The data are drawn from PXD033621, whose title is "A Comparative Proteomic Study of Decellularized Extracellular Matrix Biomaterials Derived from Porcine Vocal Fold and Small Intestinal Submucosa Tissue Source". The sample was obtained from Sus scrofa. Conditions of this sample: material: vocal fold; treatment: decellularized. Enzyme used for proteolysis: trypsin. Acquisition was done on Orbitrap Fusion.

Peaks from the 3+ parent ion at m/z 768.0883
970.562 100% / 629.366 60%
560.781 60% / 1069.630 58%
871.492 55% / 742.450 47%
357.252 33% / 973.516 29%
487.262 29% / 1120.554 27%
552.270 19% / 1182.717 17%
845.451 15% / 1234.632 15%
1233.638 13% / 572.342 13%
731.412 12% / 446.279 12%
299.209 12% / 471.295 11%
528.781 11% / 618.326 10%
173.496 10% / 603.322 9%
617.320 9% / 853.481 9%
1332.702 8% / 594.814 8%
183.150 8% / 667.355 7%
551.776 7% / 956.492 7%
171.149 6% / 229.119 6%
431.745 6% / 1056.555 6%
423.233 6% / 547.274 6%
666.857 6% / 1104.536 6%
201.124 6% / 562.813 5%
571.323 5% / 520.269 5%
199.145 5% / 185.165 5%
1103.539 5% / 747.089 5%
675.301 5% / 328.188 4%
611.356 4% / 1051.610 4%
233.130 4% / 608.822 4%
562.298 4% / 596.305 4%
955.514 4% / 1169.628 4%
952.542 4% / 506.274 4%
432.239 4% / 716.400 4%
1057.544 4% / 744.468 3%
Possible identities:
1) KAVFN(+0.98)GLNQM(+15.99)IVVELGTNPLK, probable
Modified residues: deamidation on N5 and oxidation on M10
Molecular formula: C103H172N26O31S
Calculated monoisotopic mass: 2301.2403 Da
Mass error: +1.2 ppm
Intensity explained: 84%
Ion assignments: y3 357.252, y4 471.295, y5 572.342, y6 629.366, y7 742.450, y8 871.492, y9 970.562, y10 1069.630, y11 1182.717, b3 299.209, b4 446.279, b6 618.326, b7 731.412, b8 845.451, b8++ 423.233, b9 973.516, b9++ 487.262, b10 1120.554, b10++ 560.781, b11 1233.638, b11++ 617.320, b12 1332.702, b12++ 666.857, y6-H2O 611.356, y8-H2O 853.481, b9-H2O 955.514, b9-NH3 956.492, b10-CH4SO 1056.555, b10-H2O++ 551.776, b10-NH3++ 552.270, VV-CO internal 171.149, VV internal 199.145, VE-CO internal 201.124, VE internal 229.119, VVE internal 328.188, b12++ iso1 667.355, b11 iso1 1234.632